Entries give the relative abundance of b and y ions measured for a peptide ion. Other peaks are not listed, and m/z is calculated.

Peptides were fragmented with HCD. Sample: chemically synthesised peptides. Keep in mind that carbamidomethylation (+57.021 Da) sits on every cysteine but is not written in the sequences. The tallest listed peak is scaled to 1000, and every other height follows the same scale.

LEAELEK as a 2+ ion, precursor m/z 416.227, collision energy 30
<pre>
147.113 / 106 y1
243.134 / 366 b2
276.155 / 164 y2
314.171 / 108 b3
389.239 / 213 y3
443.214 / 86 b4
518.282 / 90 y4
589.319 / 1000 y5
718.362 / 652 y6
</pre>

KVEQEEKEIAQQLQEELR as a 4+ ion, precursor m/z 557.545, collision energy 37
<pre>
175.119 / 270 y1
228.171 / 61 b2
288.203 / 397 y2
337.677 / 8 y5 2+
357.213 / 77 b3
372.182 / 8 b6 2+
394.219 / 10 y6 2+
417.246 / 212 y3
436.230 / 15 b7 2+
480.916 / 15 b12 3+
485.272 / 56 b4
500.751 / 174 b8 2+
522.278 / 25 y8 2+
546.288 / 618 y4
557.293 / 329 b9 2+
557.796 / 187 y9 2+
561.297 / 6 b14 3+
592.812 / 202 b10 2+
614.314 / 84 b5
656.841 / 118 b11 2+
674.347 / 1000 y5
700.359 / 18 y17 3+
720.870 / 61 b12 2+
743.357 / 159 b6
777.412 / 9 b13 2+
787.431 / 308 y6
871.452 / 50 b7
915.489 / 48 y7
1000.495 / 64 b8
1000.500 / 64 y16 2+
1113.579 / 49 b9
1114.585 / 24 y9
1184.616 / 27 b10
1312.674 / 9 b11
</pre>

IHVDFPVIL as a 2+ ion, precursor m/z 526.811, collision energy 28
<pre>
132.102 / 139 y1
245.186 / 593 y2
251.150 / 53 b2
350.219 / 71 b3
355.187 / 223 b6 2+
404.721 / 20 b7 2+
441.307 / 16 y4
465.246 / 78 b4
612.314 / 528 b5
709.367 / 90 b6
808.435 / 1000 b7
921.519 / 146 b8
</pre>

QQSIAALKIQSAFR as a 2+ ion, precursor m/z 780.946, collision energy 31
<pre>
175.119 / 212 y1
257.124 / 377 b2
322.187 / 39 y2
344.156 / 189 b3
393.224 / 71 y3
457.241 / 31 b4
480.257 / 204 y4
517.311 / 25 y9 2+
528.278 / 89 b5
552.830 / 136 y10 2+
599.315 / 69 b6
608.315 / 303 y5
609.372 / 25 y11 2+
652.888 / 248 y12 2+
712.399 / 33 b7
716.917 / 131 y13 2+
721.399 / 661 y6
849.494 / 757 y7
962.578 / 549 y8
1033.615 / 754 y9
1104.652 / 1000 y10
1217.736 / 191 y11
1304.769 / 554 y12
</pre>

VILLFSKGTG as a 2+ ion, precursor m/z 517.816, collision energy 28
<pre>
213.160 / 833 b2
326.244 / 667 b3
355.198 / 29 y7 2+
362.203 / 147 y4
439.328 / 46 b4
449.235 / 169 y5
596.304 / 1000 y6
709.388 / 461 y7
822.472 / 454 y8
935.556 / 39 y9
</pre>

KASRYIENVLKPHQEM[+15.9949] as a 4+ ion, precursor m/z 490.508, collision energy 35
<pre>
166.053 / 1000 y1
295.096 / 92 y2
360.214 / 42 b6 2+
423.154 / 91 y3
424.735 / 111 b7 2+
481.756 / 635 b8 2+
512.960 / 254 b13 3+
531.291 / 296 b9 2+
560.213 / 121 y4
587.298 / 66 y14 3+
610.977 / 175 y15 3+
657.266 / 495 y5
785.361 / 158 y6
848.462 / 58 b7
962.505 / 150 b8
1061.574 / 66 b9
1174.658 / 58 b10
</pre>

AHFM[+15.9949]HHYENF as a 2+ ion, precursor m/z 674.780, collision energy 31
<pre>
166.086 / 73 y1
209.103 / 1000 b2
280.129 / 143 y2
356.172 / 224 b3
389.166 / 142 b6 2+
409.172 / 26 y3
470.698 / 141 b7 2+
503.207 / 171 b4
535.219 / 305 b8 2+
572.235 / 28 y4
592.241 / 270 b9 2+
639.261 / 134 y9 2+
640.266 / 135 b5
709.294 / 135 y5
777.325 / 168 b6
846.353 / 103 y6
940.388 / 59 b7
993.388 / 57 y7
1069.431 / 43 b8
1140.457 / 140 y8
</pre>

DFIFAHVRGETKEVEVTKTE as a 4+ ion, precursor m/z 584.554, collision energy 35
<pre>
148.060 / 1000 y1
249.108 / 398 y2
263.103 / 610 b2
376.187 / 131 b3
377.203 / 209 y3
478.251 / 194 y4
577.319 / 192 y5
581.307 / 172 y15 3+
604.987 / 220 y16 3+
654.009 / 698 y17 3+
691.704 / 300 y18 3+
706.362 / 190 y6
740.727 / 95 y19 3+
753.394 / 78 y13 2+
805.430 / 137 y7
906.976 / 146 y16 2+
</pre>

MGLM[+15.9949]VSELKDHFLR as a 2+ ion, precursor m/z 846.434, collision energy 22
<pre>
175.119 / 128 y1
288.203 / 47 y2
302.153 / 52 b3
435.271 / 73 y3
449.189 / 128 b4
548.257 / 70 b5
572.330 / 374 y4
687.357 / 131 y5
695.861 / 113 y11 2+
752.403 / 85 y12 2+
764.332 / 66 b7
780.914 / 96 y13 2+
815.452 / 1000 y6
877.416 / 79 b8
928.536 / 104 y7
1057.579 / 50 y8
1120.538 / 194 b10
1144.611 / 275 y9
1243.679 / 106 y10
</pre>

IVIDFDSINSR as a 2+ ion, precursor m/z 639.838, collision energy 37
<pre>
175.119 / 261 y1
213.160 / 666 b2
262.151 / 507 y2
376.194 / 158 y3
441.271 / 22 b4
489.278 / 68 y4
576.310 / 1000 y5
691.337 / 263 y6
838.405 / 721 y7
953.432 / 709 y8
1066.516 / 922 y9
1165.585 / 122 y10
</pre>

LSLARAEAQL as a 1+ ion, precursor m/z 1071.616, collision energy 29
<pre>
201.123 / 17 b2
260.160 / 21 y2
314.207 / 34 b3
385.245 / 50 b4
541.346 / 226 b5
612.383 / 43 b6
687.378 / 32 y6
741.425 / 344 b7
758.416 / 43 y7
812.462 / 105 b8
940.521 / 237 b9
958.532 / 1000 y9
</pre>

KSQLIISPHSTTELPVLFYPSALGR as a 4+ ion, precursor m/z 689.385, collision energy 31
<pre>
175.119 / 16 y1
216.134 / 4 b2
232.140 / 14 y2
300.677 / 282 y6 2+
344.193 / 7 b3
345.224 / 17 y3
382.208 / 89 y7 2+
416.262 / 36 y4
455.743 / 3 y8 2+
457.277 / 23 b4
474.924 / 3 b13 3+
502.798 / 2 b9 2+
503.294 / 100 y5
512.285 / 4 y9 2+
512.619 / 10 b14 3+
544.970 / 55 b15 3+
546.314 / 5 b10 2+
570.361 / 27 b5
577.993 / 4 b16 3+
596.838 / 5 b11 2+
600.346 / 1000 y6
610.345 / 11 y11 2+
615.688 / 8 b17 3+
647.362 / 14 b12 2+
683.445 / 37 b6
711.883 / 222 b13 2+
751.416 / 3 b20 3+
763.410 / 212 y7
768.425 / 494 b14 2+
770.477 / 16 b7
816.951 / 78 b15 2+
847.135 / 17 y23 3+
866.486 / 354 b16 2+
910.478 / 171 y8
923.028 / 173 b17 2+
996.562 / 55 b18 2+
1004.589 / 7 b9
1023.562 / 45 y9
1078.094 / 5 b19 2+
1091.621 / 4 b10
1122.631 / 7 y10
1192.668 / 4 b11
1219.683 / 4 y11
1422.759 / 7 b13
1535.843 / 19 b14
</pre>

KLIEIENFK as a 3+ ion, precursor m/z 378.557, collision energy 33
<pre>
147.113 / 1000 y1
242.186 / 271 b2
294.181 / 726 y2
355.270 / 366 b3
408.224 / 290 y3
484.313 / 358 b4
537.267 / 450 y4
650.351 / 81 y5
</pre>

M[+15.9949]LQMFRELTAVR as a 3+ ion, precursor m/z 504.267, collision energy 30
<pre>
175.119 / 112 y1
261.127 / 61 b2
345.224 / 32 y3
389.185 / 18 b3
422.754 / 32 y7 2+
446.272 / 115 y4
496.288 / 173 y8 2+
561.808 / 436 y9 2+
625.837 / 1000 y10 2+
682.379 / 234 y11 2+
</pre>